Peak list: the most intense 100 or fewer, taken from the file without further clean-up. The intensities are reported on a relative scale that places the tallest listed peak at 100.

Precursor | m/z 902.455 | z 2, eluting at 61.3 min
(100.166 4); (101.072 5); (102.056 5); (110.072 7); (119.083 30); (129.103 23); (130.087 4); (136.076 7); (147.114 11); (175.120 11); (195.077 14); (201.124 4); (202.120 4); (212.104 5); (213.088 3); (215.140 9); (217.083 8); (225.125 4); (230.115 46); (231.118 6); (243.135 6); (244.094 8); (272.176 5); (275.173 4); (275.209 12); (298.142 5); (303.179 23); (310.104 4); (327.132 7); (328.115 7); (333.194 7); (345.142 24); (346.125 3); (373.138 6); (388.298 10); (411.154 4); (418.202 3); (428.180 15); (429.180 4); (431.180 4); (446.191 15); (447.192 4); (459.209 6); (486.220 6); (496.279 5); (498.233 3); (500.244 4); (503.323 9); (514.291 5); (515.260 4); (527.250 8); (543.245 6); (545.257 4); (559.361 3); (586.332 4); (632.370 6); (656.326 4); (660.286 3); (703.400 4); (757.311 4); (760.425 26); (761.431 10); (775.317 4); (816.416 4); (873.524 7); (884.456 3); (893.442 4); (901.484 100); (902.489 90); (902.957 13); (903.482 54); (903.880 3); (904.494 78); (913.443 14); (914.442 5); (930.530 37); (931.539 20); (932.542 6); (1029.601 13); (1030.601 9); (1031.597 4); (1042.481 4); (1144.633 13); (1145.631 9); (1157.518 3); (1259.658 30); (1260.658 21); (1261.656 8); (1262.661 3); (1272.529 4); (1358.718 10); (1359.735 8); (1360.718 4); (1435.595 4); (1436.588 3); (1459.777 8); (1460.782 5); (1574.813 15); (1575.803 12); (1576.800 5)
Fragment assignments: 101.072 -> Imm-Q | 102.056 -> Imm-E | 129.103 -> y1-H2O | 130.087 -> y1-NH3 | 147.114 -> y1 | 201.124 -> TV internal | 202.120 -> a2 | 212.104 -> b2-H2O | 213.088 -> b2-NH3 | 217.083 -> DT internal | 230.115 -> b2 | 231.118 -> b2 M+1 | 244.094 -> QD internal | 275.209 -> y2 | 327.132 -> b3-H2O | 328.115 -> b3-NH3 | 345.142 -> b3 | 373.138 -> GAED internal | 388.298 -> y3 | 428.180 -> b4-H2O | 429.180 -> b4-H2O M+1 | 431.180 -> DTVD internal | 446.191 -> b4 | 447.192 -> b4 M+1 | 503.323 -> y4 | 527.250 -> b5-H2O | 545.257 -> b5 | 632.370 -> y5 | 660.286 -> b6 | 703.400 -> y6 | 757.311 -> b7-H2O | 760.425 -> y7 | 761.431 -> y7 M+1 | 775.317 -> b7 | 893.442 -> parent-H2O^2 | 930.530 -> y9 | 931.539 -> y9 M+1 | 932.542 -> y9 M+2 | 1029.601 -> y10 | 1030.601 -> y10 M+1 | 1031.597 -> y10 M+2 | 1144.633 -> y11 | 1145.631 -> y11 M+1 | 1259.658 -> y12 | 1260.658 -> y12 M+1 | 1261.656 -> y12 M+2 | 1262.661 -> y12 M+3 | 1358.718 -> y13 | 1459.777 -> y14 | 1460.782 -> y14 M+1 | 1574.813 -> y15 | 1575.803 -> y15 M+1 | 1576.800 -> y15 M+2
Call: TQDTVDDVGIGAEDIKK
How sure: high
Calculated mass: 1802.8898 Da; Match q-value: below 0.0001; Protein's organism: Candida albicans; Neutral mass: 1802.895 Da; Residues the ladder does not order: T1-Q2, G9-I10

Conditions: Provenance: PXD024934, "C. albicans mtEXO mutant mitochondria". Material from Candida albicans was analysed. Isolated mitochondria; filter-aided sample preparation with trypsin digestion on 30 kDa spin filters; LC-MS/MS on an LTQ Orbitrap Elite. Conditions of this sample: material: isolated mitochondria; extract: FASP trypsin digest. enzyme=trypsin. Instrument: LTQ Orbitrap Elite; fragmentation: HCD.